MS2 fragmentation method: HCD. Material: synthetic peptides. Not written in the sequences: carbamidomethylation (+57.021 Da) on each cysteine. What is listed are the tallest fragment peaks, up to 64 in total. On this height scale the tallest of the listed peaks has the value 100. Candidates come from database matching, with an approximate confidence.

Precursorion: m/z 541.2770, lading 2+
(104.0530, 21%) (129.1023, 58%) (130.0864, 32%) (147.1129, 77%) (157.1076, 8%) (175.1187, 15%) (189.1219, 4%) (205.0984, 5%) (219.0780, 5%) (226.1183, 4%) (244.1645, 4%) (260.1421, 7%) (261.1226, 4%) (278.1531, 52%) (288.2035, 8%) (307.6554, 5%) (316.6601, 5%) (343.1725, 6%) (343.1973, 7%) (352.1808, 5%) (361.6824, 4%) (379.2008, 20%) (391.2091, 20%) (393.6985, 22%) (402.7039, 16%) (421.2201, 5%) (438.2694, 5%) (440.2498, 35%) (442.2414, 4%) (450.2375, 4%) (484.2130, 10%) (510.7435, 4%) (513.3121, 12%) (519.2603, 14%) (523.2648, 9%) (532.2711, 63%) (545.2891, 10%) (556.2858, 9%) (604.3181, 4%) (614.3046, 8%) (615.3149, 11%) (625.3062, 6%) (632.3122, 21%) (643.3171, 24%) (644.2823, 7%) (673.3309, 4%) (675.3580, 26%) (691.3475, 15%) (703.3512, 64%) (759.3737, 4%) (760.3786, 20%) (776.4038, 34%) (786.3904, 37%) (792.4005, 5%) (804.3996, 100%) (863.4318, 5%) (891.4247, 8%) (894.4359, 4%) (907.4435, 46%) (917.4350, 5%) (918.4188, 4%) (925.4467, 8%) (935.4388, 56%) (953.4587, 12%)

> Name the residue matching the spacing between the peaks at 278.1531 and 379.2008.
The step is 101.0477; threonine (T) has residue mass 101.0477 and matches it.

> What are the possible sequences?
1. RYAPGSATMK: 99%

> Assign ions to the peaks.
147.11 → y1
278.15 → y2
379.20 → y3
450.24 → y4
691.35 → y7
925.45 → y9
391.21 → b3
632.31 → b6
316.66 → b6^2
703.35 → b7
352.18 → b7^2
804.40 → b8
402.70 → b8^2
935.44 → b9
129.10 → y1-18
130.09 → y1-17
260.14 → y2-18
519.26 → y5-18
673.33 → y7-18
614.30 → b6-18
307.66 → b6-18^2
343.17 → b7-18^2
786.39 → b8-18
393.70 → b8-18^2
917.44 → b9-18
918.42 → b9-17
604.32 → a6
675.36 → a7
776.40 → a8
907.44 → a9
532.27 → prec-18^2
226.12 → int(APG)
104.05 → imm(M)